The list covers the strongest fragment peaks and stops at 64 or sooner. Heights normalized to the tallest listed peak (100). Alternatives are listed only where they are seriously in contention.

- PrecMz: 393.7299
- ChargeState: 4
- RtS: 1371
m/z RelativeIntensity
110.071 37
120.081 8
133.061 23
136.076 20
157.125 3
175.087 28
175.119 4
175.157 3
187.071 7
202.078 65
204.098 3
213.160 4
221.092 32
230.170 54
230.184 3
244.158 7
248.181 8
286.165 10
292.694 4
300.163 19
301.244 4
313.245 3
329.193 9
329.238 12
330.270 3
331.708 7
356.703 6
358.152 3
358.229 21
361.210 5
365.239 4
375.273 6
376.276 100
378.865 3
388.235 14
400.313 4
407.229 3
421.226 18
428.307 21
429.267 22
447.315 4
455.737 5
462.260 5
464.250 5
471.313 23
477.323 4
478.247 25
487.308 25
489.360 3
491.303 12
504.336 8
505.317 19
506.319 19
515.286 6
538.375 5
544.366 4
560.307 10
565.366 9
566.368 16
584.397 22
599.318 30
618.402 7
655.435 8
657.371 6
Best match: (tmt)-MTHIENIQK(tmt)
Chance of being right: 0.99
Other contenders: none found
Modified residues: a TMT 6/10/11-plex tag on the N-terminus and a TMT 6/10/11-plex tag on K9
Calculated mass: 1570.8907 Da
Intensity explained: 38%
Observed mass: 1570.890 Da
Order not shown by the fragments: none
Interpreted peaks: [(376.28, "y1"), (504.34, "y2"), (361.21, "b1"), (462.26, "b2"), (599.32, "b3"), (300.16, "b3 2+"), (356.70, "b4 2+"), (421.23, "b5 2+"), (478.25, "b6 2+"), (487.31, "y2-NH3"), (244.16, "y2-NH3 2+"), (110.07, "H immonium"), (230.17, "cleaved tag")]

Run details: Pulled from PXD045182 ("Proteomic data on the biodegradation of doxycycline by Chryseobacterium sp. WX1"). The biological source of the sample is Chryseobacterium sp. P567. Recorded for this sample: strain: WX1; material: cells; time: 24 h; medium: doxycycline degradation medium. Peptides were generated by digestion with trypsin. Instrument: Orbitrap Exploris 480 (fragmentation by HCD).